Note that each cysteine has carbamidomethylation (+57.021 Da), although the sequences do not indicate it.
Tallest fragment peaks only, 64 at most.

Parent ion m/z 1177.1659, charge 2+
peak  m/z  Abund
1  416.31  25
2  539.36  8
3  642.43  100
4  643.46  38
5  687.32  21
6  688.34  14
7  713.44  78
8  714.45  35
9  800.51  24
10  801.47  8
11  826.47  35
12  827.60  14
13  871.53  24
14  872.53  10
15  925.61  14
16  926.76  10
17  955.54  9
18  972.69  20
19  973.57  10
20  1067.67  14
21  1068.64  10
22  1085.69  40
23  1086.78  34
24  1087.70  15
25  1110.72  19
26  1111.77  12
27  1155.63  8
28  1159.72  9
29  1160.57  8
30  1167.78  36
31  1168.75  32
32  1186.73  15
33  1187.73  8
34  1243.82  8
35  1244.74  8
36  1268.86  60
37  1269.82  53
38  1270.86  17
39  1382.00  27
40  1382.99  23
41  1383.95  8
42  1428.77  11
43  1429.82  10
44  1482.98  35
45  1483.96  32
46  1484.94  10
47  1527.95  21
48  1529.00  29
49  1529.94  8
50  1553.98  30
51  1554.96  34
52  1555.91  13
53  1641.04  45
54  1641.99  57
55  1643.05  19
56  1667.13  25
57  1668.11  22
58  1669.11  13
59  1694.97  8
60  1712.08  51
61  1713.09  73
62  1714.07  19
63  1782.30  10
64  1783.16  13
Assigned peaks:
642.43  y6
713.44  y7
826.47  y8
925.61  y9
1110.72  y11
1167.78  y12
1268.86  y13
1382.00  y14
1482.98  y15
1553.98  y16
1667.13  y17
687.32  b6
800.51  b7
871.53  b8
972.69  b9
1085.69  b10
1186.73  b11
1243.82  b12
1428.77  b14
1527.95  b15
1641.04  b16
1712.08  b17
955.54  b9-NH3
1067.67  b10-H2O
1694.97  b17-NH3
416.31  y4 or a4
643.46  y6 13C
714.45  y7 13C
801.47  b7 13C
827.60  y8 13C
872.53  b8 13C
926.76  y9 13C
973.57  b9 13C
1086.78  b10 13C
1111.77  y11 13C
1187.73  b11 13C
1244.74  b12 13C
1269.82  y13 13C
1382.99  y14 13C
1429.82  b14 13C
1483.96  y15 13C
1554.96  y16 13C
1641.99  b16 13C
1668.11  y17 13C
Potential peptides:
1. KAMLQDIATLTGGQVIAPEVGLK (confidence 0.99)
PTMs: none
Monoisotopic mass: 2352.3087 Da
Bonds covered: 11 of 22
Measured neutral mass: 2352.317 Da

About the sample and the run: The sample derives from Cutibacterium granulosum DSM 20700. Cleaved with trypsin. MS/MS on Orbitrap Fusion Lumos, fragmentation by CID. Expect fragment mass errors of up to 0.5 m/z.